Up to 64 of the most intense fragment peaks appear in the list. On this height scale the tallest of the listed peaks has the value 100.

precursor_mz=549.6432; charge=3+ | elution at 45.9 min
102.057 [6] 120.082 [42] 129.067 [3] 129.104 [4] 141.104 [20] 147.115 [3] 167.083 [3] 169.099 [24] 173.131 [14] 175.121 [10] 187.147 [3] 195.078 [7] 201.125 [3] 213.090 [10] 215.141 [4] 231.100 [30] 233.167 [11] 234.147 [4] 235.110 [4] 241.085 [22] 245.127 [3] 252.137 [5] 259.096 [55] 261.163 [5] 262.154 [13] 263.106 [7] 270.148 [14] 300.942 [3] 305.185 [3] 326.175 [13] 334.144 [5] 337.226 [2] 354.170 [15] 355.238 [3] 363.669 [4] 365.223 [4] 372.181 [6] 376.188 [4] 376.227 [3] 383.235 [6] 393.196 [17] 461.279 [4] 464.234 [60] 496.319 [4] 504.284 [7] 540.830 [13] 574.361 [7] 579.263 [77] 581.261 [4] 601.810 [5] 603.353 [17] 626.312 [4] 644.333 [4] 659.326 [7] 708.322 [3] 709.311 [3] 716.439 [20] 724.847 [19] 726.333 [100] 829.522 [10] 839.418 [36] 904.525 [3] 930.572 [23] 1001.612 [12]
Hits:
1. KVDEATVSGSVLSNLK 90%
Chemical formula: C70H123N19O26
Monoisotopic mass: 1645.8887 Da
Share of listed intensity explained: 5%
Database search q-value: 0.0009
Neutral mass: 1645.908 Da
Order taken from the database: K1-T6, S8-S10, S13-L15
Fragment annotation:
102.057 [6](imm. E) 120.082 [42](?) 129.067 [3](?) 129.104 [4](y1-H2O) 141.104 [20](?) 147.115 [3](y1) 167.083 [3](?) 169.099 [24](?) 173.131 [14](?) 175.121 [10](?) 187.147 [3](?) 195.078 [7](?) 201.125 [3](?) 213.090 [10](?) 215.141 [4](?) 231.100 [30](?) 233.167 [11](?) 234.147 [4](?) 235.110 [4](?) 241.085 [22](?) 245.127 [3](?) 252.137 [5](?) 259.096 [55](?) 261.163 [5](?) 262.154 [13](?) 263.106 [7](?) 270.148 [14](?) 300.942 [3](?) 305.185 [3](?) 326.175 [13](b3-NH3) 334.144 [5](?) 337.226 [2](y6++) 354.170 [15](?) 355.238 [3](?) 363.669 [4](?) 365.223 [4](?) 372.181 [6](?) 376.188 [4](?) 376.227 [3](?) 383.235 [6](?) 393.196 [17](?) 461.279 [4](y4) 464.234 [60](?) 496.319 [4](?) 504.284 [7](?) 540.830 [13](?) 574.361 [7](y5) 579.263 [77](?) 581.261 [4](?) 601.810 [5](?) 603.353 [17](?) 626.312 [4](?) 644.333 [4](b6) 659.326 [7](?) 708.322 [3](?) 709.311 [3](?) 716.439 [20](?) 724.847 [19](?) 726.333 [100](?) 829.522 [10](?) 839.418 [36](?) 904.525 [3](y9) 930.572 [23](?) 1001.612 [12](?)
Another precursor seems to contribute: EEIFDAMSR, 2+, precursor 549.26. Ions: 175.12 = y1, 259.10 = b2, 262.15 = y2, 372.18 = b3, 393.20 = y3, 464.23 = y4, 579.26 = y5, 726.33 = y6, 839.42 = y7

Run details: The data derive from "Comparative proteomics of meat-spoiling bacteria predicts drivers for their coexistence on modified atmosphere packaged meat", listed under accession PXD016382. Recorded for this sample: material: bacterial cells; medium: meat simulation medium; time: exponential growth phase. Cleaved with trypsin. The mass spectrometer used was Q Exactive HF-X, with HCD as the fragmentation method.